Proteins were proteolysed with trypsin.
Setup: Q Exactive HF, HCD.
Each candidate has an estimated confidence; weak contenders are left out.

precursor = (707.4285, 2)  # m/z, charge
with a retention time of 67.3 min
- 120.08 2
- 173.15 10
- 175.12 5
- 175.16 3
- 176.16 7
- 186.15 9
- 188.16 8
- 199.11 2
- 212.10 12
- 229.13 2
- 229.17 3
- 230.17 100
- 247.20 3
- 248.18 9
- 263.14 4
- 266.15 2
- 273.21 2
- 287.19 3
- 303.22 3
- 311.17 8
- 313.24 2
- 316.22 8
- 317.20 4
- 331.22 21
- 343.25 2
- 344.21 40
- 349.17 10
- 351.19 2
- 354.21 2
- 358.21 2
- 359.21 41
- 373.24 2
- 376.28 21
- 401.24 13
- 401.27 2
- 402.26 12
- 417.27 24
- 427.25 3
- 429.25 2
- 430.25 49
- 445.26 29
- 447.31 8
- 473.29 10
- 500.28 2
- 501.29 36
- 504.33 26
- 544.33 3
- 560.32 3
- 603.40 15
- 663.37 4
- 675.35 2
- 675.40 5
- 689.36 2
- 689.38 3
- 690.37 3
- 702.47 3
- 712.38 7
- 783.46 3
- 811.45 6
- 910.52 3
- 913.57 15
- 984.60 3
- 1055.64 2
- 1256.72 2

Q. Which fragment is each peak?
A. {"y1 +K(tmt)": 376.28, "y2 +A": 447.31, "y3 +G": 504.33, "y4 +V": 603.40, "y5 +V": 702.47, "y7 +PN": 913.57, "y8 +A": 984.60, "y9 +A": 1055.64, "b1 +(tmt)-E": 359.21, "b2 +A": 430.25, "b3 +A": 501.29, "b5 +PN": 712.38, "b6 +V": 811.45, "b7 +V": 910.52, "a1": 331.22, "a2": 402.26, "a3": 473.29, "a6": 783.46, "int. PN": 212.10, "int. PNV": 311.17, "whole tag": 230.17}

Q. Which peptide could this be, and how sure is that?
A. (tmt)-EAAPNVVGAK(tmt) [near certain, 99%]